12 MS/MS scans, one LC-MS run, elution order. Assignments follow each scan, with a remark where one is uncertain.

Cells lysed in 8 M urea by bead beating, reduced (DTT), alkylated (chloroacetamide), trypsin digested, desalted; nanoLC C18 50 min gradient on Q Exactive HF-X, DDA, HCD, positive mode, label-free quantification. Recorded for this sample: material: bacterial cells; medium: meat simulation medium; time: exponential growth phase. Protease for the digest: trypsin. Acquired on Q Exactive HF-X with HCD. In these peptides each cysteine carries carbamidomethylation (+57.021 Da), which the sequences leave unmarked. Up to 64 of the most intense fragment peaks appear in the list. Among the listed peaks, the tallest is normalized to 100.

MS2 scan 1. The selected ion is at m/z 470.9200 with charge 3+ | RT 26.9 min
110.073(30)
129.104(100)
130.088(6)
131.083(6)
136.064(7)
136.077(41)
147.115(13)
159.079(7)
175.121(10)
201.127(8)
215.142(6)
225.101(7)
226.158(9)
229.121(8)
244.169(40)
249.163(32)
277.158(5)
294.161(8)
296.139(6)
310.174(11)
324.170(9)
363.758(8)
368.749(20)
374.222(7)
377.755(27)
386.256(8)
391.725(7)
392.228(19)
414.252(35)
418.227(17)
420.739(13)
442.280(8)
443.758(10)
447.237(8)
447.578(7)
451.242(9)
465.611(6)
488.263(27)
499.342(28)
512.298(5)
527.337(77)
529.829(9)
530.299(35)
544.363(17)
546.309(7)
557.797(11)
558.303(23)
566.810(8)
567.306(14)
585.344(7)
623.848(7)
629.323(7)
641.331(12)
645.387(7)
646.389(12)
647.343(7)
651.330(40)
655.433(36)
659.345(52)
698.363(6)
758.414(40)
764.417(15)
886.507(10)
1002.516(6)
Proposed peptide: ASHITHLYNAQR (0.99)
Peaks accounted for: 175.121: y(1); 374.222: y(3); 488.263: y(4); 651.330: y(5); 764.417: y(6); 451.242: y(7)++; 1002.516: y(8); 418.227: y(10)+++; 447.237: y(11)+++; 159.079: b(2); 296.139: b(3); 324.170: b(6)++; 629.323: b(6)-H2O; 131.083: a(2); 110.073: imm H; 136.077: imm Y
Probable second peptide in the scan: RGTVIKVEGTQPK (3+, m/z 471.62): 147.115: y(1); 244.169: y(2); 414.252: b(4); 527.337: b(5); 530.299: y(5); 655.433: b(6); 659.345: y(6); 758.414: y(7); 886.507: y(8)

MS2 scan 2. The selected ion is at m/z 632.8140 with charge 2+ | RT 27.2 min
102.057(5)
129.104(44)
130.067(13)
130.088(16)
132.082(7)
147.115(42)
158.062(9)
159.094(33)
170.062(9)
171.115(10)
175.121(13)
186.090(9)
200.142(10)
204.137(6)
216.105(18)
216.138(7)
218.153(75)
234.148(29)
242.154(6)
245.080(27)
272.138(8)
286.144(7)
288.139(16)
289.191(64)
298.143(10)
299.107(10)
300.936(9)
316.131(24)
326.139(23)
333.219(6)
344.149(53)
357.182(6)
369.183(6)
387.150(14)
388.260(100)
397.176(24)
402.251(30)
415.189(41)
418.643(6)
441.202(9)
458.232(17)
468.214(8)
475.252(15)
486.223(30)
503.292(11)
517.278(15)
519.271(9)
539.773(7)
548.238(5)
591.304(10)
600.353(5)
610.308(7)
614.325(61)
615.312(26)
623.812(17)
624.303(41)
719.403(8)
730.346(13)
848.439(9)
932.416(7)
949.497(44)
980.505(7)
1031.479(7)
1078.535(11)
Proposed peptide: WETEKEEVSK (0.99)
Peaks accounted for: 147.115: y(1); 234.148: y(2); 333.219: y(3); 591.304: y(5); 719.403: y(6); 848.439: y(7); 949.497: y(8); 475.252: y(8)++; 1078.535: y(9); 539.773: y(9)++; 316.131: b(2); 932.416: b(7); 1031.479: b(8); 129.104: y(1)-H2O; 130.088: y(1)-NH3; 216.138: y(2)-H2O; 288.139: a(2); 623.812: precursor-H2O++; 624.303: precursor-NH3++; 102.057: imm E; 159.094: imm W

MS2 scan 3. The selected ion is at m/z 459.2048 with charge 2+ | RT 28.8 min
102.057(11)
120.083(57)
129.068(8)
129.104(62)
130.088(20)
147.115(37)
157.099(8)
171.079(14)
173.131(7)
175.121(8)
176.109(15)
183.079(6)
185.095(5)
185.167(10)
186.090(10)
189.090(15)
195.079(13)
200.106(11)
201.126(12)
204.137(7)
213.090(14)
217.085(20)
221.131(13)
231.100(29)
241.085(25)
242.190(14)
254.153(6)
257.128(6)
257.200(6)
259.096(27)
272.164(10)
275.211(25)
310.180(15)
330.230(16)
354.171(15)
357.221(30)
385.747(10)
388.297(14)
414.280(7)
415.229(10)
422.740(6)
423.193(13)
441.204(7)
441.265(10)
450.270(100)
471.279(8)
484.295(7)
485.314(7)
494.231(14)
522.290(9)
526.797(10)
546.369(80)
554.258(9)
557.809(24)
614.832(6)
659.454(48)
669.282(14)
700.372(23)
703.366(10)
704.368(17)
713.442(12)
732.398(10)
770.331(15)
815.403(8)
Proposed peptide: FTDEDYK (0.95)
Peaks accounted for: 147.115: y(1); 310.180: y(2); 669.282: y(5); 770.331: y(6); 130.088: y(1)-NH3; 221.131: a(2); 120.083: imm F

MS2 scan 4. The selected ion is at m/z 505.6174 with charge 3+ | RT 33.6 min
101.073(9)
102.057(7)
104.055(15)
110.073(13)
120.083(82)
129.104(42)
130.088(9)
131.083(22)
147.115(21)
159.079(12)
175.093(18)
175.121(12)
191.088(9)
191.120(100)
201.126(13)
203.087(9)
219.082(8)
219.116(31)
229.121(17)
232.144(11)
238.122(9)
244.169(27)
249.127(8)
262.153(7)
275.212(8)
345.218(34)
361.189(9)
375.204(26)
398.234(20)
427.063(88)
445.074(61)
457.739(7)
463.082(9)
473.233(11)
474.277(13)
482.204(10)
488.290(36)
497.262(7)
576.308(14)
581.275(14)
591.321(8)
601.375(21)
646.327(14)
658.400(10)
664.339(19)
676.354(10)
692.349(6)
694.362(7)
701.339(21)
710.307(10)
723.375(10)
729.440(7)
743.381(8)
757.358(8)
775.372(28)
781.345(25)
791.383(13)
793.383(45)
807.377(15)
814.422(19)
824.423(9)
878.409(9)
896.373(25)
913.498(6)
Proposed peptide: AKKEEAEQLLAER (0.90)
Peaks accounted for: 175.121: y(1); 375.204: y(3); 488.290: y(4); 601.375: y(5); 729.440: y(6); 457.739: b(8)++; 101.073: imm Q; 102.057: imm E
Probable second peptide in the scan: M(+15.99)ADAMIEGR (2+, m/z 505.23): 219.082: b(2); 232.144: y(2); 361.189: y(3); 474.277: y(4); 676.354: y(6); 791.383: y(7)

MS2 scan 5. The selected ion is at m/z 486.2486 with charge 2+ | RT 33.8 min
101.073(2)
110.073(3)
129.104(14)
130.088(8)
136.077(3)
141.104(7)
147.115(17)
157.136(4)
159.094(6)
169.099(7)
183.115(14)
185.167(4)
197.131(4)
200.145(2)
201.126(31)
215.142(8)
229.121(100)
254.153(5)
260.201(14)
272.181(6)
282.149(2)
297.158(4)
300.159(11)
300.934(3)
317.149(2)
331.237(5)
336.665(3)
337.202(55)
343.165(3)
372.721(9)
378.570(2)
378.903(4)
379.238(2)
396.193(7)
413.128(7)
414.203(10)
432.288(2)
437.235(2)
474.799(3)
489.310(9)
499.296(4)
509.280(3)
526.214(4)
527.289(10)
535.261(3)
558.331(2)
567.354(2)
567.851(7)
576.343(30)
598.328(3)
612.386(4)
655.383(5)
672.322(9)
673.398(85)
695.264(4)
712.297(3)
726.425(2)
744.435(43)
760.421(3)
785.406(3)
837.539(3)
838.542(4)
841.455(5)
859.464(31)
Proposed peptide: WLHCDIK (0.90)
Peaks accounted for: 147.115: y(1); 260.201: y(2); 535.261: y(4); 672.322: y(5); 336.665: y(5)++; 785.406: y(6); 437.235: b(3); 712.297: b(5); 129.104: y(1)-H2O; 130.088: y(1)-NH3; 272.181: a(2); 110.073: imm H; 159.094: imm W

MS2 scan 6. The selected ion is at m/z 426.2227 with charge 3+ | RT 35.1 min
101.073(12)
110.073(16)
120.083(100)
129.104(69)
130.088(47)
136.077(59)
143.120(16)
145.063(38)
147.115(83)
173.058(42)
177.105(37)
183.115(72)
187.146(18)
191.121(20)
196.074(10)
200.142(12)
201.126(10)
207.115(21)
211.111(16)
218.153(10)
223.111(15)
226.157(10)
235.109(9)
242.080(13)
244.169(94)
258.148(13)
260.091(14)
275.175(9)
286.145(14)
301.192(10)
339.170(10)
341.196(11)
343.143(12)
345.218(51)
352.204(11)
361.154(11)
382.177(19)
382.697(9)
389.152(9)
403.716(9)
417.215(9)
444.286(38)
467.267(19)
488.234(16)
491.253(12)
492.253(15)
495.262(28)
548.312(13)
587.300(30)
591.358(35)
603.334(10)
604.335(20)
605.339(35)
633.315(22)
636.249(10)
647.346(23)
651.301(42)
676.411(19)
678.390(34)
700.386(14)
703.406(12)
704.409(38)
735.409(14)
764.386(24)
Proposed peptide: QVDGIIYM(+15.99)GHK (0.99)
Peaks accounted for: 147.115: y(1); 341.196: y(3); 488.234: y(4); 651.301: y(5); 764.386: y(6); 382.697: y(6)++; 129.104: y(1)-H2O; 130.088: y(1)-NH3; 587.300: y(5)-CH4SO; 700.386: y(6)-CH4SO; 211.111: b(2)-NH3; 382.177: b(4)-H2O; 495.262: b(5)-H2O; 101.073: a(1); 200.142: a(2); 286.145: internal DGI; 110.073: imm H; 136.077: imm Y

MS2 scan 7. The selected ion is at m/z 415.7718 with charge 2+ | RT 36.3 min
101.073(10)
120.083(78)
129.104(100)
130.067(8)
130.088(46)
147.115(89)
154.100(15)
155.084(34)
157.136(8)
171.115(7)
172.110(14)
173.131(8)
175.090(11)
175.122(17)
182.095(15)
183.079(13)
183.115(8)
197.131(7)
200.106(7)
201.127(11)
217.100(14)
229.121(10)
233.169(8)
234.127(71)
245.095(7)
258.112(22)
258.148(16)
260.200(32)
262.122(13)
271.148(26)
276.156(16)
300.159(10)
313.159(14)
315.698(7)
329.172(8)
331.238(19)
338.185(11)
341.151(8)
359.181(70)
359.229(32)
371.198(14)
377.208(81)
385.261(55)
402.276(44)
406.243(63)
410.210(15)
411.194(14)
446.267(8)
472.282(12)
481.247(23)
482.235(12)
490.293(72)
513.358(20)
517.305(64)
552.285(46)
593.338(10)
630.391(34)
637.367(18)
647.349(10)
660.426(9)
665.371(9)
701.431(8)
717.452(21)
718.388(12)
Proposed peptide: LGFKPIR (0.98)
Peaks accounted for: 175.122: y(1); 385.261: y(3); 513.358: y(4); 660.426: y(5); 717.452: y(6); 359.229: y(6)++; 171.115: b(2); 120.083: imm F

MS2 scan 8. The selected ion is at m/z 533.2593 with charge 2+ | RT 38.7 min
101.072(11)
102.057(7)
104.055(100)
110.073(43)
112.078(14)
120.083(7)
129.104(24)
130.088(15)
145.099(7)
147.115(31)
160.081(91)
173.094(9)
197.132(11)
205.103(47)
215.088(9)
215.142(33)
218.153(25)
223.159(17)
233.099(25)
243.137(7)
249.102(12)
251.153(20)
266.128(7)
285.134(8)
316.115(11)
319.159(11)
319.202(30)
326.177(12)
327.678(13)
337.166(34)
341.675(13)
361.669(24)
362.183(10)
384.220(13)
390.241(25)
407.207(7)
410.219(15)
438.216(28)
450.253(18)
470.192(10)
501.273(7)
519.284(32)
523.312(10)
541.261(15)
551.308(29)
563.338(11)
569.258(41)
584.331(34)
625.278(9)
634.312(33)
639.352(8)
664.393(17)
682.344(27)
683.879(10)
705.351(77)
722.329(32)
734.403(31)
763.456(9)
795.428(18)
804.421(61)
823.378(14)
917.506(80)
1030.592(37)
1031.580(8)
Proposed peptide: EITPSMMEK (0.98)
Peaks accounted for: 147.115: y(1); 625.278: y(5); 722.329: y(6); 361.669: y(6)++; 823.378: y(7); 243.137: b(2); 129.104: y(1)-H2O; 130.088: y(1)-NH3; 326.177: b(3)-H2O; 102.057: a(1); 215.142: a(2); 104.055: imm M
Probable second peptide in the scan: MTAQHILVADEATAK (3+, m/z 533.62): 218.153: y(2); 233.099: b(2); 319.202: y(3); 390.241: y(4); 519.284: y(5); 569.258: b(5); 634.312: y(6); 682.344: b(6); 705.351: y(7); 795.428: b(7); 804.421: y(8); 917.506: y(9); 1030.592: y(10)

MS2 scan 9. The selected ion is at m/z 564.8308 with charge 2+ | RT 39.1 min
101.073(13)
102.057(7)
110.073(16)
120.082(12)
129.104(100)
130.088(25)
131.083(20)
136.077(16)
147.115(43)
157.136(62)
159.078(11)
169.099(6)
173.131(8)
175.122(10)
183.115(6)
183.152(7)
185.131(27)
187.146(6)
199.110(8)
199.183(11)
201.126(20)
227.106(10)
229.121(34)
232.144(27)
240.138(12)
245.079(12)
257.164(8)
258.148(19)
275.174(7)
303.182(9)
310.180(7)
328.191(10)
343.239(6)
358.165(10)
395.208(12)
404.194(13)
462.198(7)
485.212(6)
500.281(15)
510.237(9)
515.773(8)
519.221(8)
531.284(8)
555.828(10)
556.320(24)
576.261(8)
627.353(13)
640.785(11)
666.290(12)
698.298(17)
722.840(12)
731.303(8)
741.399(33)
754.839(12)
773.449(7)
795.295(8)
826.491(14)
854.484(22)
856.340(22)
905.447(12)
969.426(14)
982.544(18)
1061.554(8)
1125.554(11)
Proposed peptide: ERDLLNLQK (0.98)
Peaks accounted for: 147.115: y(1); 275.174: y(2); 627.353: b(5); 741.399: b(6); 854.484: b(7); 982.544: b(8); 129.104: y(1)-H2O; 130.088: y(1)-NH3; 257.164: y(2)-H2O; 258.148: y(2)-NH3; 102.057: a(1); 826.491: a(7); 555.828: precursor-H2O++; 556.320: precursor-NH3++; 101.073: imm Q

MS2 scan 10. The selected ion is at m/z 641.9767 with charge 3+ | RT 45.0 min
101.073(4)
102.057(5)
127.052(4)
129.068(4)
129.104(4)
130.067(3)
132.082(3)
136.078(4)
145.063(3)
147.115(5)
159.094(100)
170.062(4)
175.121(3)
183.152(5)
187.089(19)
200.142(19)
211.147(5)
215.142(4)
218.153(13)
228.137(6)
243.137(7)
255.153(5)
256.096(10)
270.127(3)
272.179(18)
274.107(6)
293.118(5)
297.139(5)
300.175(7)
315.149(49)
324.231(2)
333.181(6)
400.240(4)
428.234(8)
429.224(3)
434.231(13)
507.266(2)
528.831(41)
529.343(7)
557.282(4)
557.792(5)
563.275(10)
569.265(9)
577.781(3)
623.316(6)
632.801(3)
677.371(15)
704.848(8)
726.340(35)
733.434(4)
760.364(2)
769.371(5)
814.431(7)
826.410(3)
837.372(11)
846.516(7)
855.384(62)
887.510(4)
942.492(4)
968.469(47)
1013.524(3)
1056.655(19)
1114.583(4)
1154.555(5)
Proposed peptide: GSELEYMTAQHPLYER (0.90)
Peaks accounted for: 175.121: y(1); 677.371: y(5); 814.431: y(6); 942.492: y(7); 1013.524: y(8); 507.266: y(8)++; 1114.583: y(9); 557.792: y(9)++; 623.316: y(10)++; 704.848: y(11)++; 769.371: y(12)++; 145.063: b(2); 274.107: b(3); 760.364: y(12)-H2O++; 127.052: b(2)-H2O; 256.096: b(3)-H2O; 101.073: imm Q; 102.057: imm E; 136.078: imm Y
Probable second peptide in the scan: GAWLEYETDAK (2+, m/z 641.81): 129.068: b(2); 147.115: y(1); 218.153: y(2); 315.149: b(3); 333.181: y(3); 428.234: b(4); 434.231: y(4); 557.282: b(5); 563.275: y(5); 726.340: y(6); 855.384: y(7); 968.469: y(8); 1154.555: y(9)

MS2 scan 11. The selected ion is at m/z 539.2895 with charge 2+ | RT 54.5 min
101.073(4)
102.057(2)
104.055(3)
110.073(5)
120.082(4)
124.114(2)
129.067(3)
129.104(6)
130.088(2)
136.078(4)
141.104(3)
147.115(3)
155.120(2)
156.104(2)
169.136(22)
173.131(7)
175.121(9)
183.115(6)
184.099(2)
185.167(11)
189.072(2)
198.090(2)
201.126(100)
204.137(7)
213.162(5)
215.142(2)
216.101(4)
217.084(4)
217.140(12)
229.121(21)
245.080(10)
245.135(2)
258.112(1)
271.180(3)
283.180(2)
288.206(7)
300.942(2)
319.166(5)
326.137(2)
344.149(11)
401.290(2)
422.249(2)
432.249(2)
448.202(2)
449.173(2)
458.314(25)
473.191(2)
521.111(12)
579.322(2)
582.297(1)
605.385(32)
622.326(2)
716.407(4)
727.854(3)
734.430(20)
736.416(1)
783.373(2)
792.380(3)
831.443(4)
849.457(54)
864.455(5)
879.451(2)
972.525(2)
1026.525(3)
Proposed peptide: DLDEFGIIR (0.99)
Peaks accounted for: 175.121: y(1); 288.206: y(2); 401.290: y(3); 458.314: y(4); 605.385: y(5); 734.430: y(6); 849.457: y(7); 229.121: b(2); 344.149: b(3); 473.191: b(4); 271.180: y(2)-NH3; 831.443: y(7)-H2O; 326.137: b(3)-H2O; 201.126: a(2); 217.084: internal DE-CO; 245.080: internal DE; 449.173: internal DEFG; 102.057: imm E; 120.082: imm F
Probable second peptide in the scan: LMGASIEGAYHFYHFIDGK (4+, m/z 539.77): 147.115: y(1); 204.137: y(2); 245.135: b(2); 319.166: y(3); 432.249: y(4); 579.322: y(5); 879.451: y(7)

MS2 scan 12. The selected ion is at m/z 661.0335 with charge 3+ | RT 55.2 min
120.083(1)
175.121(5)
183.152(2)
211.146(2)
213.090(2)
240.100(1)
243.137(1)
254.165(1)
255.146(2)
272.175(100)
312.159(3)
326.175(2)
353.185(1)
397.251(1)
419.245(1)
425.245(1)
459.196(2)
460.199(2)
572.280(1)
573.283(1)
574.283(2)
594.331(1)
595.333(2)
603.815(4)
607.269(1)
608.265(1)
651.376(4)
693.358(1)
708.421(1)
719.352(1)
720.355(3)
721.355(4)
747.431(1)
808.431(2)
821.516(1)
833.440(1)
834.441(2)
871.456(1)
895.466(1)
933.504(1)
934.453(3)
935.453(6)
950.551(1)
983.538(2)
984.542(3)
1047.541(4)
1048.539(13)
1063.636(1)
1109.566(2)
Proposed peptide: no peptide assigned